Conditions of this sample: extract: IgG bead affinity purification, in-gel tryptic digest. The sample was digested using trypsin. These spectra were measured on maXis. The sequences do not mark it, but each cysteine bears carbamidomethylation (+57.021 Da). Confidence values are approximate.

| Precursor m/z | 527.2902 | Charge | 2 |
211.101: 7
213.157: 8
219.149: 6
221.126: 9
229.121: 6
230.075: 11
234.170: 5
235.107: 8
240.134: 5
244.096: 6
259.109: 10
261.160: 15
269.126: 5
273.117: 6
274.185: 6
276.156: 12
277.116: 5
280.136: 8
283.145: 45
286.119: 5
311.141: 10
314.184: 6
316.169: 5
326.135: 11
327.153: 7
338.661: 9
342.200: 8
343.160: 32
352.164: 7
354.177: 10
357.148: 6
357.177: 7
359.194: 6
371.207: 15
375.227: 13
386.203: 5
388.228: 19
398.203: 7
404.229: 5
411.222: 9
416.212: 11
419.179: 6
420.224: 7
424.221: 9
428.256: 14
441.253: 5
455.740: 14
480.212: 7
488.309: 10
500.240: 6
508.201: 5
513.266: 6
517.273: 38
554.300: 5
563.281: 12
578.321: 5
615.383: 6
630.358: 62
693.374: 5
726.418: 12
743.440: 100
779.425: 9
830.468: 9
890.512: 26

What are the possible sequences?
#1 YFLLENVR (0.99)

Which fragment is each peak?
- y2, 274.185
- y3, 388.228
- y4, 517.273
- y5, 630.358
- y6, 743.440
- y7, 890.512
- b2, 311.141
- b3, 424.221
- y3-NH3, 371.207
- y4-NH3, 500.240
- y6-NH3, 726.418
- a2, 283.145
- internal FL, 261.160
- internal ENV, 343.160
- internal LEN, 357.177

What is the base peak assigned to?
The identity of the m/z 743.440 peak is y6: the last 6 residues (LLENVR), charge 1+.